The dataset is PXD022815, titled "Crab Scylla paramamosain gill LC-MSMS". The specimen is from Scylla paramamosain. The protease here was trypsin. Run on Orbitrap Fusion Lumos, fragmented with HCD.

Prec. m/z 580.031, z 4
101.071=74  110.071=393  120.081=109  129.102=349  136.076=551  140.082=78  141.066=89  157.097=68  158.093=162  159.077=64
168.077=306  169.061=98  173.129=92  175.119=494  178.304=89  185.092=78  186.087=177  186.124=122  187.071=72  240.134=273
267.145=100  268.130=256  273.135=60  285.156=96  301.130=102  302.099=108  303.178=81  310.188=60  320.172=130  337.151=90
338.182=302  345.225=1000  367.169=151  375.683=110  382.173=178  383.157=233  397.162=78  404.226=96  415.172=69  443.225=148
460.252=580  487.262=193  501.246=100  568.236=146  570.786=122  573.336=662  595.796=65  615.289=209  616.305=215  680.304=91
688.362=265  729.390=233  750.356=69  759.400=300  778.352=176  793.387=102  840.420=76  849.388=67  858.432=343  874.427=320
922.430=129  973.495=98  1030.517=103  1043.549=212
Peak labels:
175.12: y1 +R
303.18: y2 +Q
404.23: y3 +T
680.30: y5 +EM(+15.99)
793.39: y6 +I
922.43: y7 +E
338.18: b3 +SLH
501.25: b4 +Y
615.29: b5 +N
778.35: b6 +Y
849.39: b7 +A
158.09: y1-NH3
487.26: y4-CH4SO
616.31: y5-CH4SO
729.39: y6-CH4SO
858.43: y7-CH4SO
1043.55: y9-CH4SO
320.17: b3-H2O
173.13: a2
310.19: a3
750.36: a6
415.17: internal HYN
101.07: Q immonium
110.07: H immonium
136.08: Y immonium
First choice: SLHYNYALTM(+15.99)GKEIEM(+15.99)TQR (confidence 0.99)
Mods: oxidation on M10 and oxidation on M16
Intensity explained: 38%
Cleavages seen: 11 of 18